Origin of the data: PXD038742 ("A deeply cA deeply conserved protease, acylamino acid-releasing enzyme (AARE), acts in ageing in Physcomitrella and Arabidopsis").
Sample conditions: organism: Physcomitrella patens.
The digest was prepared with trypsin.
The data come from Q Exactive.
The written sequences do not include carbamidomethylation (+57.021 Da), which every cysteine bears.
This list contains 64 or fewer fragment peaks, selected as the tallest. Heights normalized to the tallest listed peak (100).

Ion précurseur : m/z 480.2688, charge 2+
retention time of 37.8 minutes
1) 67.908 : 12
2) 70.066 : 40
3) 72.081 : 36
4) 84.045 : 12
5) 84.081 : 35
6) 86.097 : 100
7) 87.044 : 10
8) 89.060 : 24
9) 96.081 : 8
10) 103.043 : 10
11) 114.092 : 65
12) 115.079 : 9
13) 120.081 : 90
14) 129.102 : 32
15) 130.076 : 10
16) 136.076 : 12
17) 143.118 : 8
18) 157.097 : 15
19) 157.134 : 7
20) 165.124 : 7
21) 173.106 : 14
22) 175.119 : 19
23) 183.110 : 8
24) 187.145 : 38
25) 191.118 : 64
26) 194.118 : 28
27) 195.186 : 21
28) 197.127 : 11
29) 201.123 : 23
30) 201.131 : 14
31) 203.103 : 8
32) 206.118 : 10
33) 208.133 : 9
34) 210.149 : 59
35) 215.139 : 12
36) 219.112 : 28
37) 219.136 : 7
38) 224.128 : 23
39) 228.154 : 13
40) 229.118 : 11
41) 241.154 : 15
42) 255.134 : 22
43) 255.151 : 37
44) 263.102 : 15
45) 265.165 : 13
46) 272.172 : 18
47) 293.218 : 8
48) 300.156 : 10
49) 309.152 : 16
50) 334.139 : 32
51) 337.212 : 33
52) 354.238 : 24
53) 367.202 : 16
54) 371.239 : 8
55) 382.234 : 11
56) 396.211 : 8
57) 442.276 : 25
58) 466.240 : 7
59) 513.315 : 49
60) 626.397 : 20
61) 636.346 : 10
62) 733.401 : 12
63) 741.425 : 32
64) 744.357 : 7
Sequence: AFDLAAVPR [secure]
Calculated monoisotopic mass: 958.5236 Da | Matched intensity: 40% | Bonds covered: 7 of 8 | Stretches of unproven order: A1-F2
Labelled peaks:
1) 67.908 : 12 [n/a]
2) 70.066 : 40 [immonium P]
3) 72.081 : 36 [immonium V]
4) 84.045 : 12 [n/a]
5) 84.081 : 35 [n/a]
6) 86.097 : 100 [immonium L/I]
7) 87.044 : 10 [n/a]
8) 89.060 : 24 [n/a]
9) 96.081 : 8 [n/a]
10) 103.043 : 10 [n/a]
11) 114.092 : 65 [n/a]
12) 115.079 : 9 [n/a]
13) 120.081 : 90 [immonium F]
14) 129.102 : 32 [n/a]
15) 130.076 : 10 [n/a]
16) 136.076 : 12 [n/a]
17) 143.118 : 8 [n/a]
18) 157.097 : 15 [n/a]
19) 157.134 : 7 [n/a]
20) 165.124 : 7 [n/a]
21) 173.106 : 14 [n/a]
22) 175.119 : 19 [y1]
23) 183.110 : 8 [n/a]
24) 187.145 : 38 [n/a]
25) 191.118 : 64 [a2]
26) 194.118 : 28 [n/a]
27) 195.186 : 21 [n/a]
28) 197.127 : 11 [n/a]
29) 201.123 : 23 [n/a]
30) 201.131 : 14 [n/a]
31) 203.103 : 8 [n/a]
32) 206.118 : 10 [n/a]
33) 208.133 : 9 [n/a]
34) 210.149 : 59 [n/a]
35) 215.139 : 12 [n/a]
36) 219.112 : 28 [b2]
37) 219.136 : 7 [n/a]
38) 224.128 : 23 [n/a]
39) 228.154 : 13 [n/a]
40) 229.118 : 11 [n/a]
41) 241.154 : 15 [n/a]
42) 255.134 : 22 [n/a]
43) 255.151 : 37 [n/a]
44) 263.102 : 15 [n/a]
45) 265.165 : 13 [n/a]
46) 272.172 : 18 [y2]
47) 293.218 : 8 [n/a]
48) 300.156 : 10 [int DLA]
49) 309.152 : 16 [n/a]
50) 334.139 : 32 [b3]
51) 337.212 : 33 [n/a]
52) 354.238 : 24 [n/a]
53) 367.202 : 16 [n/a]
54) 371.239 : 8 [y3]
55) 382.234 : 11 [n/a]
56) 396.211 : 8 [n/a]
57) 442.276 : 25 [y4]
58) 466.240 : 7 [n/a]
59) 513.315 : 49 [y5]
60) 626.397 : 20 [y6]
61) 636.346 : 10 [n/a]
62) 733.401 : 12 [n/a]
63) 741.425 : 32 [y7]
64) 744.357 : 7 [n/a]